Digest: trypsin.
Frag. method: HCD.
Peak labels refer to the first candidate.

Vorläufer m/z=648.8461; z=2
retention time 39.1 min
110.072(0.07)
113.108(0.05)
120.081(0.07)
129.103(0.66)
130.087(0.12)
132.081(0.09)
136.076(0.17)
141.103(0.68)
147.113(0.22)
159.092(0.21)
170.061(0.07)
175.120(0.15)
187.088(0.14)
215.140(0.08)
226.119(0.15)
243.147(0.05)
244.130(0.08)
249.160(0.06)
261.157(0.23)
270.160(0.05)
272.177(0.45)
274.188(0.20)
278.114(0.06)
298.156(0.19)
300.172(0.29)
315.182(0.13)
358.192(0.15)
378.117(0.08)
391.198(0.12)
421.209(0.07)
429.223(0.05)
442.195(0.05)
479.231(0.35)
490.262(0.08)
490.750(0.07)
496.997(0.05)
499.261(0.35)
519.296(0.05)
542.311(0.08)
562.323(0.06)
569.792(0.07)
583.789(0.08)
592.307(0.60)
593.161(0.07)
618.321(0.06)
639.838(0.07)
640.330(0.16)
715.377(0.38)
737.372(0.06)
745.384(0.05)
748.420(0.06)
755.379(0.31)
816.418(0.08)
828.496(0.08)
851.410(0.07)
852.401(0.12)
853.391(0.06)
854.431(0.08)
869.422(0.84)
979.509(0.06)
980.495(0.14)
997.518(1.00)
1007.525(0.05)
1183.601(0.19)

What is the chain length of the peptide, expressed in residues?
Peptide length = 10 residues.

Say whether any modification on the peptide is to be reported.
Negative.

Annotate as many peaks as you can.
147.113 is y1 +K, 261.157 is y2 +N, 479.231 is y4 +SM, 755.379 is y6 +YL, 869.422 is y7 +N, 997.518 is y8 +K, 499.261 is y8²⁺, 1183.601 is y9 +W, 300.172 is b2 +IW, 542.311 is b4 +KN, 129.103 is y1-H2O, 130.087 is y1-NH3, 243.147 is y2-H2O, 244.130 is y2-NH3, 737.372 is y6-H2O, 851.410 is y7-H2O, 852.401 is y7-NH3, 979.509 is y8-H2O, 980.495 is y8-NH3, 490.262 is y8-H2O²⁺, 490.750 is y8-NH3²⁺, 583.789 is y9-NH3²⁺, 272.177 is a2, 639.838 is precursor-H2O²⁺, 640.330 is precursor-NH3²⁺, 278.114 is int. NY, 315.182 is int. WK, 391.198 is int. NYL, 429.223 is int. WKN, 519.296 is int. KNYL, 136.076 is immonium Y, 159.092 is immonium W

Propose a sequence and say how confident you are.
* IWKNYLSMNK 99%

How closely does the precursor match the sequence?
The calculated m/z is 648.8421, so the error is +6.2 ppm.

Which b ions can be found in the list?
b2 and b4.

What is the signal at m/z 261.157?
Ion y2 is the peak at m/z 261.157: the last 2 residues (NK), charge 1+.